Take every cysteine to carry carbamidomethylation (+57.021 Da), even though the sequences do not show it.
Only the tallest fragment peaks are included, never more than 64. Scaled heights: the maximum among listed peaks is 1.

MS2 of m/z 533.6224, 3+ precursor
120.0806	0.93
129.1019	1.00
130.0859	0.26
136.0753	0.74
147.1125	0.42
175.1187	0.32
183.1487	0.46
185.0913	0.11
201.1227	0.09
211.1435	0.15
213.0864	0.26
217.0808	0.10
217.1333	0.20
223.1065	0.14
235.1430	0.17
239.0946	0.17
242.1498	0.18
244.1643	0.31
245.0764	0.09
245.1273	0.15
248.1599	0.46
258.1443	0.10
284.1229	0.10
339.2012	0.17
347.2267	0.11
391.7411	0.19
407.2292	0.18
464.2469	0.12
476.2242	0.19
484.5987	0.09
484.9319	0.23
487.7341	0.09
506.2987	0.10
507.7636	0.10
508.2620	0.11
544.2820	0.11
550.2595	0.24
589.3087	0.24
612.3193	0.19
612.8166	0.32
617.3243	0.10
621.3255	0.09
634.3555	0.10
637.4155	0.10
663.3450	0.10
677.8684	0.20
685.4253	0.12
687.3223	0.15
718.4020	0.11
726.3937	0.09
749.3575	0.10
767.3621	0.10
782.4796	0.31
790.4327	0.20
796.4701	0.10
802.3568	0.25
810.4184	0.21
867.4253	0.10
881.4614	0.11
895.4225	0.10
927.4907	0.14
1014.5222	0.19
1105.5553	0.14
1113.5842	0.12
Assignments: 147.1125 (y1); 248.1599 (y2); 347.2267 (y3); 790.4327 (y7); 927.4907 (y8); 464.2469 (y8(2+)); 1014.5222 (y9); 507.7636 (y9(2+)); 1113.5842 (y10); 621.3255 (y11(2+)); 677.8684 (y12(2+)); 726.3937 (y13(2+)); 484.5987 (y13(3+)); 245.1273 (b2); 129.1019 (y1-H2O); 130.0859 (y1-NH3); 612.3193 (y11-H2O(2+)); 612.8166 (y11-NH3(2+)); 217.1333 (a2); 339.2012 (int. PIQ); 120.0806 (immonium F); 508.2620 (y9(2+) iso1)
Rank 1: FPIQVSHNESLVTK [0.99]
Modifications: none | Molecular formula: C72H115N19O22 | Calculated monoisotopic mass: 1597.8464 Da | Precursor error: -0.6 ppm | Explained intensity: 43% | Bond coverage: 10 of 13 | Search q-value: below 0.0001 | Protein match: RP-L10Ae (MEDL_15486, A0A8S3R1D1) | Location: 78-91 | Measured neutral mass: 1597.845 Da

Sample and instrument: Derived from Mytilus edulis. Peptides were generated by digestion with trypsin. Data acquired on Q Exactive.